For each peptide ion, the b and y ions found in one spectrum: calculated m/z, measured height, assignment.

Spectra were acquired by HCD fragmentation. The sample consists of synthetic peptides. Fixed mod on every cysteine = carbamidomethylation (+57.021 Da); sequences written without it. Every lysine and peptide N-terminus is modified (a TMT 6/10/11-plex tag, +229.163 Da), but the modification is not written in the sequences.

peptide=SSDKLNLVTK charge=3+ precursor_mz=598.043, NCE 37
317.202 13 b(1)+
376.276 49 y(1)+
404.234 7 b(2)+
438.763 29 b(4)++
477.323 87 y(2)+
495.305 20 b(5)++
519.261 80 b(3)+
552.327 100 b(6)++
576.392 53 y(3)+
608.869 80 b(7)++
637.434 73 y(7)++
658.403 42 b(8)++
689.476 29 y(4)+
694.948 7 y(8)++
708.927 22 b(9)++
738.464 16 y(9)++
803.519 33 y(5)+
876.519 4 b(4)+
916.603 9 y(6)+
1103.646 7 b(6)+
1216.730 7 b(7)+
1315.799 7 b(8)+

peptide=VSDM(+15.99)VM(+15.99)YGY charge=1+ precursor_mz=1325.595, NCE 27
329.239 26 b(1)+
402.166 1 y(3)+
416.271 13 b(2)+
531.298 100 b(3)+
549.201 5 y(4)+
678.333 30 b(4)+
777.401 52 b(5)+
924.437 33 b(6)+
997.364 3 y(8)+
1087.500 30 b(7)+
1144.522 14 b(8)+

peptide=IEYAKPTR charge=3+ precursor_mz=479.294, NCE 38
175.119 55 y(1)+
343.254 17 b(1)+
365.742 2 y(4)++
373.219 19 y(3)+
401.261 6 y(5)++
472.297 33 b(2)+
482.793 30 y(6)++
532.331 100 b(5)++
547.314 32 y(7)++
580.858 2 b(6)++
631.381 32 b(7)++
635.360 17 b(3)+
706.397 11 b(4)+
801.514 4 y(5)+
964.578 3 y(6)+
1093.620 5 y(7)+

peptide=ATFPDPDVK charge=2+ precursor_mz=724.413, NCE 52
301.207 100 b(1)+
376.276 31 y(1)+
402.255 54 b(2)+
475.344 30 y(2)+
549.323 7 b(3)+
590.371 5 y(3)+
687.424 10 y(4)+
761.403 3 b(5)+

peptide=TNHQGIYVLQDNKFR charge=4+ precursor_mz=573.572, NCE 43
175.119 53 y(1)+
291.664 26 b(3)++
322.187 4 y(2)+
331.218 30 b(1)+
355.693 16 b(4)++
384.204 24 b(5)++
397.248 18 y(4)++
440.746 5 b(6)++
445.261 100 b(2)+
522.277 3 b(7)++
575.333 5 y(7)++
582.320 35 b(3)+
624.867 5 y(8)++
706.398 7 y(9)++
791.451 5 y(11)++
793.488 10 y(4)+
908.515 4 y(5)+
1036.574 6 y(6)+
1149.658 13 y(7)+
1255.700 5 b(9)+

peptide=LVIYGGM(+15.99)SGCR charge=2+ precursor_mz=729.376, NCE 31
175.119 29 y(1)+
343.254 99 b(1)+
392.171 15 y(3)+
442.323 100 b(2)+
479.203 6 y(4)+
555.407 72 b(3)+
718.470 34 b(4)+
740.281 18 y(7)+
775.492 12 b(5)+
832.513 20 b(6)+
903.345 36 y(8)+
979.548 6 b(7)+
1016.429 35 y(9)+
1115.497 47 y(10)+
1123.602 4 b(9)+
1283.633 5 b(10)+

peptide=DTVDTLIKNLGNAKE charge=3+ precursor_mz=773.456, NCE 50
345.197 89 b(1)+
446.245 51 b(2)+
505.318 15 y(2)+
545.313 20 b(3)+
576.355 11 y(3)+
660.340 100 b(4)+
672.911 3 b(8)++
690.398 4 y(4)+
729.932 2 b(9)++
747.420 11 y(5)+
761.388 41 b(5)+
860.504 6 y(6)+
874.472 19 b(6)+
974.547 3 y(7)+
987.556 7 b(7)+

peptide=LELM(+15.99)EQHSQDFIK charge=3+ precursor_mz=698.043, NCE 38
343.254 20 b(1)+
376.276 100 y(1)+
472.297 38 b(2)+
489.360 46 y(2)+
552.306 23 y(7)++
563.792 10 b(7)++
585.381 45 b(3)+
607.308 14 b(8)++
616.335 6 y(8)++
636.428 73 y(3)+
680.857 2 y(9)++
728.851 11 b(10)++
732.416 17 b(4)+
751.455 46 y(4)+
802.385 3 b(11)++
861.459 22 b(5)+
879.514 33 y(5)+
966.546 52 y(6)+
989.518 21 b(6)+
1103.605 7 y(7)+

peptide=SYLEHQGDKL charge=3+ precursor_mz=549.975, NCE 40
132.102 2 y(1)+
317.202 14 b(1)+
395.237 1 y(5)++
430.229 22 b(5)++
463.766 7 y(6)++
480.266 47 b(2)+
489.360 42 y(2)+
494.258 7 b(6)++
522.769 3 b(7)++
580.283 4 b(8)++
593.350 50 b(3)+
604.387 8 y(3)+
661.408 56 y(4)+
722.392 100 b(4)+
789.467 21 y(5)+
859.451 8 b(5)+
926.526 2 y(6)+

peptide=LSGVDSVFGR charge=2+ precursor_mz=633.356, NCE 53
175.119 93 y(1)+
232.140 25 y(2)+
343.254 55 b(1)+
379.209 24 y(3)+
430.286 36 b(2)+
478.277 6 y(4)+
487.308 71 b(3)+
565.309 59 y(5)+
586.376 30 b(4)+
680.336 4 y(6)+
701.403 100 b(5)+
788.435 19 b(6)+
836.426 3 y(8)+
923.458 3 y(9)+

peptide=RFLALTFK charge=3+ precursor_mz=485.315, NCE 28
193.639 10 b(1)++
262.176 20 y(2)++
267.173 8 b(2)++
312.700 24 y(3)++
323.716 15 b(3)++
359.234 36 b(4)++
369.242 4 y(4)++
376.276 78 y(1)+
386.271 4 b(1)+
415.776 79 b(5)++
466.300 91 b(6)++
523.344 100 y(2)+
539.834 26 b(7)++
624.392 67 y(3)+
717.461 10 b(4)+
737.476 12 y(4)+
808.513 5 y(5)+
830.545 7 b(5)+
931.593 4 b(6)+

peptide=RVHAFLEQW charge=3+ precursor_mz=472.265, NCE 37
205.097 22 y(1)+
311.703 18 b(3)++
347.222 40 b(4)++
386.271 4 b(1)+
420.756 100 b(5)++
477.298 51 b(6)++
485.340 2 b(2)+
541.819 50 b(7)++
605.848 10 b(8)++
622.399 6 b(3)+
693.436 11 b(4)+
840.504 14 b(5)+
953.588 4 b(6)+
1082.631 7 b(7)+